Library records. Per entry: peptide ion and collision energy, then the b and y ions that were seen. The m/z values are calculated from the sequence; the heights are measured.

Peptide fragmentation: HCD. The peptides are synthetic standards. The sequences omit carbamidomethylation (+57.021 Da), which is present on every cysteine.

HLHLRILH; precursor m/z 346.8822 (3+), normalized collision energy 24
156.077 <0.74> <y1>
194.608 <0.04> <b3^2+>
251.150 <0.40> <b2>
269.161 <0.05> <y2>
326.219 <0.13> <y5^2+>
329.201 <0.26> <b5^2+>
382.245 <0.03> <y3>
385.743 <0.33> <b6^2+>
388.209 <0.05> <b3>
394.748 <0.70> <y6^2+>
442.285 <0.64> <b7^2+>
451.290 <1.00> <y7^2+>
538.346 <0.05> <y4>
651.430 <0.29> <y5>
770.478 <0.03> <b6>
788.489 <0.02> <y6>

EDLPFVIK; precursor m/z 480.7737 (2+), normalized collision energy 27
147.113 <0.10> <y1>
245.077 <0.17> <b2>
260.197 <0.16> <y2>
302.197 <0.64> <y5^2+>
358.161 <0.01> <b3>
358.739 <0.05> <y6^2+>
359.265 <0.10> <y3>
506.334 <0.15> <y4>
603.386 <1.00> <y5>
716.471 <0.12> <y6>
831.497 <0.04> <y7>

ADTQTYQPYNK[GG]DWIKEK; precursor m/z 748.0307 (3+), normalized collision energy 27
147.113 <0.08> <y1>
187.071 <0.22> <b2>
276.155 <0.10> <y2>
288.119 <0.10> <b3>
404.250 <0.13> <y3>
416.178 <0.03> <b4>
517.225 <0.07> <b5>
517.334 <0.05> <y4>
530.793 <0.03> <y7^2+>
587.814 <0.06> <y8^2+>
703.414 <0.12> <y5>
717.872 <1.00> <y10^2+>
781.902 <0.10> <y11^2+>
818.441 <0.08> <y6>
863.433 <0.24> <y12^2+>
913.957 <0.60> <y13^2+>
977.987 <0.09> <y14^2+>
1028.510 <0.10> <y15^2+>
1060.579 <0.06> <y7>
1086.024 <0.03> <y16^2+>
1174.621 <0.08> <y8>
1337.685 <0.03> <y9>
1434.738 <0.29> <y10>

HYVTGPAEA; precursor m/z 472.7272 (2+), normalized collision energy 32
219.098 <0.05> <y2>
290.135 <0.01> <y3>
301.130 <0.19> <b2>
328.164 <0.10> <b6^2+>
387.187 <0.03> <y4>
400.198 <0.11> <b3>
501.246 <0.05> <b4>
558.267 <1.00> <b5>
655.320 <0.02> <b6>
726.357 <0.46> <b7>
855.400 <0.05> <b8>

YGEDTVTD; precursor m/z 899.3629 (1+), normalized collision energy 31
221.092 <0.40> <b2>
235.092 <0.31> <y2>
334.161 <0.03> <y3>
350.135 <0.57> <b3>
435.209 <0.02> <y4>
465.162 <1.00> <b4>
550.235 <0.04> <y5>
566.209 <0.46> <b5>
665.278 <0.21> <b6>
766.325 <0.05> <b7>

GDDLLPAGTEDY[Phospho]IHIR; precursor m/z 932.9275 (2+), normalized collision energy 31
173.056 <0.02> <b2>
175.119 <0.07> <y1>
288.083 <0.39> <b3>
288.203 <0.05> <y2>
401.167 <0.32> <b4>
425.262 <0.07> <y3>
514.251 <0.08> <b5>
538.346 <0.02> <y4>
592.261 <0.06> <y9^2+>
627.779 <0.04> <y10^2+>
676.306 <0.76> <y11^2+>
732.848 <0.07> <y12^2+>
781.376 <0.11> <y5>
896.403 <0.12> <y6>
1025.445 <0.05> <y7>
1126.493 <0.07> <y8>
1183.514 <0.20> <y9>
1254.551 <0.13> <y10>
1351.604 <1.00> <y11>
1464.688 <0.01> <y12>

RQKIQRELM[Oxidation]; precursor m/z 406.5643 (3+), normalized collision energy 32
166.053 <0.57> <y1>
207.135 <0.03> <b3^2+>
263.677 <0.25> <b4^2+>
279.137 <0.08> <y2>
285.167 <0.27> <b2>
405.756 <0.25> <b6^2+>
413.262 <0.89> <b3>
470.278 <1.00> <b7^2+>
526.346 <0.07> <b4>
526.820 <0.44> <b8^2+>
564.281 <0.12> <y4>
654.405 <0.07> <b5>
692.340 <0.40> <y5>
805.424 <0.10> <y6>

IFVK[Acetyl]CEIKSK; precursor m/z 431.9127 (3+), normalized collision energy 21
234.145 <0.02> <y2>
261.160 <0.13> <b2>
362.240 <0.02> <y3>
382.702 <0.02> <y6^2+>
467.755 <0.18> <y7^2+>
475.324 <0.01> <y4>
517.289 <1.00> <y8^2+>
590.823 <0.85> <y9^2+>
604.366 <0.02> <y5>
764.397 <0.08> <y6>
934.503 <0.03> <y7>

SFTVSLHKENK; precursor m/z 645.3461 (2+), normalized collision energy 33
147.113 <0.43> <y1>
235.108 <0.78> <b2>
261.156 <0.29> <y2>
336.155 <0.64> <b3>
384.722 <0.02> <y6^2+>
390.198 <0.17> <y3>
428.238 <0.17> <y7^2+>
435.224 <0.03> <b4>
477.772 <0.14> <y8^2+>
518.293 <0.34> <y4>
522.256 <0.03> <b5>
528.296 <0.40> <y9^2+>
572.293 <0.14> <b10^2+>
601.830 <0.10> <y10^2+>
655.352 <0.62> <y5>
768.436 <0.28> <y6>
772.399 <0.12> <b7>
855.468 <1.00> <y7>
900.494 <0.10> <b8>
954.537 <0.34> <y8>
1029.536 <0.09> <b9>
1055.584 <0.53> <y9>
1143.579 <0.09> <b10>

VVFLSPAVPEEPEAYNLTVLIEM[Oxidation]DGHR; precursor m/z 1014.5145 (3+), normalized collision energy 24
175.119 <0.02> <y1>
199.144 <0.07> <b2>
346.213 <0.18> <b3>
369.199 <0.02> <y3>
459.297 <0.05> <b4>
546.329 <0.15> <b5>
631.262 <0.02> <y5>
714.419 <0.05> <b7>
760.304 <0.04> <y6>
813.487 <0.12> <b8>
937.459 <0.09> <y16^2+>
986.472 <0.03> <y8>
1001.981 <0.04> <y17^2+>
1115.028 <1.00> <y19^2+>
1164.562 <0.07> <y20^2+>
1186.589 <0.03> <y10>
1200.081 <0.03> <y21^2+>
1248.607 <0.80> <y22^2+>
1292.123 <0.22> <y23^2+>
1348.665 <0.03> <y24^2+>
1422.200 <0.02> <y25^2+>
1873.911 <0.03> <y16>